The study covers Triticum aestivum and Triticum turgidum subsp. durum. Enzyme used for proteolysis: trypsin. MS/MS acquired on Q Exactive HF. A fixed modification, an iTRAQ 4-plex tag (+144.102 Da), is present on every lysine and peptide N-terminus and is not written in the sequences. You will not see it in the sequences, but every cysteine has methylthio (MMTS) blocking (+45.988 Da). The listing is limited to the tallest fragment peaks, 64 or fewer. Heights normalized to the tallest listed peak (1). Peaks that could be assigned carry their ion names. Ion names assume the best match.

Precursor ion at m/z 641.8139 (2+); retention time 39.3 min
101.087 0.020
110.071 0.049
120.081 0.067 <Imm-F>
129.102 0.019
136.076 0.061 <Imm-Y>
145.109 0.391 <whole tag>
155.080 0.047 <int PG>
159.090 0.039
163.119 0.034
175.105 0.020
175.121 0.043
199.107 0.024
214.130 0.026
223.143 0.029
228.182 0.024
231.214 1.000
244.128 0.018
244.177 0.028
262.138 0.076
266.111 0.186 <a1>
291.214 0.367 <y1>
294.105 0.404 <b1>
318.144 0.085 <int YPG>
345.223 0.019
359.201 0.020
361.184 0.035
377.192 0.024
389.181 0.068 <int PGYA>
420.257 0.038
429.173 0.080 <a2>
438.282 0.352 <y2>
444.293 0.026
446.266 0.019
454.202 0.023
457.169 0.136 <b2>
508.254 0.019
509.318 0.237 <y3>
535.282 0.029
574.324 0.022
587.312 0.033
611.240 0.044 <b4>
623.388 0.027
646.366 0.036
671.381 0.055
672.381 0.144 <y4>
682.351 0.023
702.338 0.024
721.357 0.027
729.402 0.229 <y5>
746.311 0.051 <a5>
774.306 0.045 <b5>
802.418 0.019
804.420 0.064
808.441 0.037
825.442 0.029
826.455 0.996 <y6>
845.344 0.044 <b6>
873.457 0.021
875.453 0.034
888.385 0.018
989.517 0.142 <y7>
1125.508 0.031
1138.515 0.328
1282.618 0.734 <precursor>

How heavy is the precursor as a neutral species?
The m/z less the proton mass (1.00728), all multiplied by 2, is 1281.613 Da.

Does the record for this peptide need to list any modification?
No.

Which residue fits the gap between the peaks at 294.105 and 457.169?
Delta = 163.064; match: tyrosine (Y) (residue mass 163.063).

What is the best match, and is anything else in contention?
CYPGYAFK
Est. probability: 99%

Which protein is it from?
Alpha-amylase inhibitor WDAI-3 (IHA-B1-2, P10846, Triticum aestivum), residues 6 to 13 (other genes whose proteins hold it: 13).

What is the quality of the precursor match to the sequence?
Taking 641.8138 as the calculated m/z, the error equals +0.2 ppm.